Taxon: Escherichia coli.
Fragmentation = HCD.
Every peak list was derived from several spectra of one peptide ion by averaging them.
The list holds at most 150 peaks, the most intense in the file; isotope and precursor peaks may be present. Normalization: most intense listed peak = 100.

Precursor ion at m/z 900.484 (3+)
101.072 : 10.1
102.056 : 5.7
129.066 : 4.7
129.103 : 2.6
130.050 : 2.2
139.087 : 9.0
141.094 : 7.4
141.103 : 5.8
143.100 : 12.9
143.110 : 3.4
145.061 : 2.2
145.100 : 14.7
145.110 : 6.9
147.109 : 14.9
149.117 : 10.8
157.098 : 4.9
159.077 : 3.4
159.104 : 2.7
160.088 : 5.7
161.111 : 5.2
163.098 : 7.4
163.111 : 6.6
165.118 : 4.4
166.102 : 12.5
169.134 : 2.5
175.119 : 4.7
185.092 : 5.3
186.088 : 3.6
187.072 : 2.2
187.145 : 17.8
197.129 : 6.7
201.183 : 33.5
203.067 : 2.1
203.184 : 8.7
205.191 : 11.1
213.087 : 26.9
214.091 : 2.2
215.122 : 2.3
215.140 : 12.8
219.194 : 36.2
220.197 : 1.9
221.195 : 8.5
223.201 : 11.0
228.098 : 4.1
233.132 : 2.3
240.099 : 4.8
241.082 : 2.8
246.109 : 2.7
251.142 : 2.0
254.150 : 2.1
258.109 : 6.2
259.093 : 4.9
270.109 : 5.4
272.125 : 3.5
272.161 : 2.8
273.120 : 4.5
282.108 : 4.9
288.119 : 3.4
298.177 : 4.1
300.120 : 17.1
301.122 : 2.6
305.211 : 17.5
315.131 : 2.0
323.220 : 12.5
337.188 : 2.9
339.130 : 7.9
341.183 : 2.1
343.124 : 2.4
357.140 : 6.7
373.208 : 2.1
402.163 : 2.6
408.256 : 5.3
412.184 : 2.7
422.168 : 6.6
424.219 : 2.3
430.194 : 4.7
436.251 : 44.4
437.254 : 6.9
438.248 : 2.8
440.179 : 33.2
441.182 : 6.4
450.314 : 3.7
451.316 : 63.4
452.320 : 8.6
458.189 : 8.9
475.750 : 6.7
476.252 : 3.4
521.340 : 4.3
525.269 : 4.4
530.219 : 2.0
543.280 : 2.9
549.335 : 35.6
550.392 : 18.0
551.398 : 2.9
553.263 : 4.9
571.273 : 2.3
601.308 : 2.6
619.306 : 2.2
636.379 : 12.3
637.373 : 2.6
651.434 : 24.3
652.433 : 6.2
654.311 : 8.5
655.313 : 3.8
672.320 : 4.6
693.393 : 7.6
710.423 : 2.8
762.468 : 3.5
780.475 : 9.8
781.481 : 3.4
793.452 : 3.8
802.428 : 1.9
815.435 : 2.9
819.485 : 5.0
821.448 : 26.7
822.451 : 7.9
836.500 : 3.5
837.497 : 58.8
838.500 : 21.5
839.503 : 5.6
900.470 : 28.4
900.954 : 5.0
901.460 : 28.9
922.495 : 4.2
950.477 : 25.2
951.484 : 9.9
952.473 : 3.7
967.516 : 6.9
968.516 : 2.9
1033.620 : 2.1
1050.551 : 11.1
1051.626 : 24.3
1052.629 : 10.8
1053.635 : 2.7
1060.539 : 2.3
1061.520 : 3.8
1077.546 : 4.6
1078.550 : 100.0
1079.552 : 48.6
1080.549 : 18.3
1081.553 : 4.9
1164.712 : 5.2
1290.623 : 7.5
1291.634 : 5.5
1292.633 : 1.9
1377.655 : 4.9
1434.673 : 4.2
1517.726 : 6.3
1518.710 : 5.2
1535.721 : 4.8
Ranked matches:
  [iTRAQ8plex]-MISGQEQPDSGTITLGETVK[iTRAQ8plex]	high
Modifications: an iTRAQ 8-plex tag on the N-terminus and an iTRAQ 8-plex tag on K20
Matched intensity: 65%
Source protein: Energy-dependent translational throttle protein EttA (ettA, P0A9W3)
Residues whose order the peaks leave open: S3-G4, P8-D9, T14-L15
Explained peaks: y1 451.316 | y2 550.392 | y3 651.434 | y4 780.475 | y5 837.497 | y7 1051.626 | y8 1164.712 | b1 436.251 | b2 549.335 | b4 693.393 | b5 821.448 | b6 950.477 | b7 1078.550 | b9 1290.623 | b10 1377.655 | b11 1434.673 | b12 1535.721 | y4-H2O 762.468 | y5-H2O 819.485 | y7-H2O 1033.620 | b7-H2O 1060.539 | b7-NH3 1061.520 | b12-H2O 1517.726 | b12-NH3 1518.710 | a1 408.256 | a2 521.340 | a5 793.452 | a6 922.495 | a7 1050.551 | parent 3+ 900.470 | internal SG 145.061 | internal GT 159.077 | internal PD-CO 185.092 | internal GQ 186.088 | internal GE 187.072 | internal TI-CO 187.145 | internal TI-H2O 197.129 | internal DS 203.067 | internal PD 213.087 | internal TI 215.140 | internal SGT-H2O 228.098 | internal QE-H2O 240.099 | internal SGT 246.109 | internal GTI-H2O 254.150 | internal QE 258.109 | internal GET-H2O 270.109 | internal GTI 272.161 | internal SGQ 273.120 | internal PDS-H2O 282.108 | internal GET 288.119 | internal PDS 300.120 | internal GQE 315.131 | internal PDSG 357.140 | internal GTIT 373.208 | internal SGQE 402.163 | internal PDSGT 458.189 | internal PDSGTI 571.273 | imm(Q) 101.072 | imm(E) 102.056 | tag ion 305.211 | internal PD M+1 214.091 | internal PDS M+1 301.122 | b1 M+1 437.254 | y1 M+1 452.320 | y2 M+1 551.398 | y3 M+1 652.433 | y4 M+1 781.481 | b5 M+1 822.451 | y5 M+1 838.500 | y5 M+2 839.503 | b6 M+1 951.484 | b6 M+2 952.473 | y7 M+1 1052.629 | y7 M+2 1053.635 | b7 M+1 1079.552 | b7 M+2 1080.549 | b7 M+3 1081.553 | b9 M+1 1291.634 | b9 M+2 1292.633